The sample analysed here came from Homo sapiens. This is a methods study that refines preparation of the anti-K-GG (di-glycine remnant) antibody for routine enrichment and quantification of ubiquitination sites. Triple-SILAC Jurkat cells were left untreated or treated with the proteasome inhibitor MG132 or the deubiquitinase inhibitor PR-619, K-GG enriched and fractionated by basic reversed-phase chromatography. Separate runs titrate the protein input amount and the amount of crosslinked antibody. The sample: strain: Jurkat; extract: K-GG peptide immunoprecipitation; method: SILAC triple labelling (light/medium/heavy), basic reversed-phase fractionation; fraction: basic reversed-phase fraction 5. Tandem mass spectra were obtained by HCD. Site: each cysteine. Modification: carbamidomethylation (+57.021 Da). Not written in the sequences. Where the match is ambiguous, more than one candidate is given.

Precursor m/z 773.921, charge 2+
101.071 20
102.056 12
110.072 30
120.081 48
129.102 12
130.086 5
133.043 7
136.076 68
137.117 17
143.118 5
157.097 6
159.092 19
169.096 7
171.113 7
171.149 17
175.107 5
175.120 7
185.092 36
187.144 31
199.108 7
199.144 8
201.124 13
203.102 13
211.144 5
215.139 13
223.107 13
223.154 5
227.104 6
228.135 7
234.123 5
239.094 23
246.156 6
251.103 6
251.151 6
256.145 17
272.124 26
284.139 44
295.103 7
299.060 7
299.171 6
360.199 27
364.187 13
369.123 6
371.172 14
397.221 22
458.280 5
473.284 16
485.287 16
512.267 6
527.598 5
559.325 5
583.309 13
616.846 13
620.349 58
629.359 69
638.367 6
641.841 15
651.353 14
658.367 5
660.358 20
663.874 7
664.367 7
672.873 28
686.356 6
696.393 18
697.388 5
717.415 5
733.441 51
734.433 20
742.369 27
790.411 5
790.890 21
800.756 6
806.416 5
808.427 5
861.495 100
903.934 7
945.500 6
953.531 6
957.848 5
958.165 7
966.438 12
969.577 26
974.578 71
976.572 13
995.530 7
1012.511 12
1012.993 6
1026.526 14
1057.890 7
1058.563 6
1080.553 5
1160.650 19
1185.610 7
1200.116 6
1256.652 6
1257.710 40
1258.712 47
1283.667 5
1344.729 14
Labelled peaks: 175.120 y_1, 246.156 y_2, 360.199 y_3, 473.284 y_4, 620.349 y_5, 733.441 y_6, 861.495 y_7, 974.578 y_8, 1160.650 y_9, 1257.710 y_10, 629.359 y_10(2+), 1344.729 y_11, 672.873 y_11(2+), 203.102 b_2, 686.356 b_6, 663.874 y_11-18(2+), 664.367 y_11-17(2+), 185.092 b_2-18, 272.124 b_3-18, 1283.667 b_11-18, 175.107 a_2, 228.135 internal-IN, 256.145 internal-PW-28, 284.139 internal-PW, 299.171 internal-INA, 371.172 internal-SPW, 397.221 internal-PWL, 638.367 internal-PWLQL, 101.071 Imm-Q, 120.081 Imm-F, 159.092 Imm-W, 1258.712 y_10 iso1
Plausible peptides:
1. TTSPWLQLFINAR 99%
Mods: none
Formula: C72H111N19O19
Intensity explained: 53%
Organism: Homo sapiens
Order not shown by the fragments: none